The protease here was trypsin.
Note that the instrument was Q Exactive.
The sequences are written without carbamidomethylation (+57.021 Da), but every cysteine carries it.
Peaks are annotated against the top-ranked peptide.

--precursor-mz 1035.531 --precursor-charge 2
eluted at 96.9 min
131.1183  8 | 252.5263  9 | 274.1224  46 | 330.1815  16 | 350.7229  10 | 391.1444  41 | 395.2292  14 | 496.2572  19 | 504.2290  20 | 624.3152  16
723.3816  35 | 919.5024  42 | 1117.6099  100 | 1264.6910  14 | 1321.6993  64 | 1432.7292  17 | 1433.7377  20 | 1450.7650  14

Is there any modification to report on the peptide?
No reportable modification.

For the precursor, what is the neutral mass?
Evaluating 2 × (m/z − 1.00728) gives 2069.047 Da.

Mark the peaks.
496.2572 y3 +WYK, 624.3152 y4 +Q, 723.3816 y5 +V, 919.5024 y7 +PV, 1117.6099 y9 +PT, 1264.6910 y10 +F, 1321.6993 y11 +G, 274.1224 b2 +LC, 1432.7292 y12-NH3, 504.2290 b4-H2O, 395.2292 int. PTPV, 1433.7377 y12-NH3 M+1

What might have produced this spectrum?
LCFTVQGFPTPVVQWYK
Confidence: 99%

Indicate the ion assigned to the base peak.
The annotation at m/z 1117.6099 is y9, which stands for the last 9 residues (PTPVVQWYK), charge 1+.

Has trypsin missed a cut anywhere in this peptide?
No site was missed.

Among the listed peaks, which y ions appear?
y3, y4, y5, y7, y9, y10 and y11.